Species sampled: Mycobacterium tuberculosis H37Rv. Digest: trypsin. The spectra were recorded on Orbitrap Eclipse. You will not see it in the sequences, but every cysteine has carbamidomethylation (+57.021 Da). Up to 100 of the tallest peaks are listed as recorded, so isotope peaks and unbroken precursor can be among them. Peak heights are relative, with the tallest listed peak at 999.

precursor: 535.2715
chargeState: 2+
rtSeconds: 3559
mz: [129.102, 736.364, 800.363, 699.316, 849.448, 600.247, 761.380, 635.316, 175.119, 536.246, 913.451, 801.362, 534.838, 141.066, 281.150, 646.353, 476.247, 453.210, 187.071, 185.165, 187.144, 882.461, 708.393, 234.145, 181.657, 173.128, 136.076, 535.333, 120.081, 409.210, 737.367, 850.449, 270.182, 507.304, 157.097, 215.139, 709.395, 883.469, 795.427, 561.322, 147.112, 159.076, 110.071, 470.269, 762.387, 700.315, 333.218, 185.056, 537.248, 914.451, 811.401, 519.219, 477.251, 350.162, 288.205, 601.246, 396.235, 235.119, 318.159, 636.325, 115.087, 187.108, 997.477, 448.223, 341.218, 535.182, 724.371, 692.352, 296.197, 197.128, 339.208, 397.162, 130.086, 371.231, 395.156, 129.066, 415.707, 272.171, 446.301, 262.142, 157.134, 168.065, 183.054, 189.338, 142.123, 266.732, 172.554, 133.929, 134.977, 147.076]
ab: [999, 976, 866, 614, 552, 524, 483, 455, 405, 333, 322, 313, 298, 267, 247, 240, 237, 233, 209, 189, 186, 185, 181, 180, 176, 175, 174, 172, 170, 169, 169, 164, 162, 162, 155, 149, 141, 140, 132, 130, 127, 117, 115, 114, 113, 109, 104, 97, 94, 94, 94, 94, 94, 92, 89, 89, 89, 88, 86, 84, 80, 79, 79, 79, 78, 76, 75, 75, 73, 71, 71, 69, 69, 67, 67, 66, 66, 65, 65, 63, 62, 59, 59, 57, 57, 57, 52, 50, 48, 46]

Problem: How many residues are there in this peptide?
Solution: It contains 9 residues.

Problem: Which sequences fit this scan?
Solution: GVLTVM(+15.99)YDR (confidence 0.99)

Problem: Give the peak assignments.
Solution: 175.119: y1; 453.210: y3; 600.247: y4; 699.316: y5; 350.162: y5^2+; 800.363: y6; 913.451: y7; 157.097: b2; 270.182: b3; 371.231: b4; 536.246: y4-CH4SO; 635.316: y5-CH4SO; 736.364: y6-CH4SO; 849.448: y7-CH4SO; 448.223: y7-H2O^2+; 129.102: a2; 136.076: imm. Y; 537.248: y4-CH4SO M+1; 601.246: y4 M+1; 636.325: y5-CH4SO M+1; 700.315: y5 M+1; 737.367: y6-CH4SO M+1; 801.362: y6 M+1; 850.449: y7-CH4SO M+1; 914.451: y7 M+1
Probable second peptide in the scan: ADSSFDIVSK [z=2] - 147.112: y1; 187.071: b2; 234.145: y2; 446.301: y4; 561.322: y5; 708.393: y6; 795.427: y7; 882.461: y8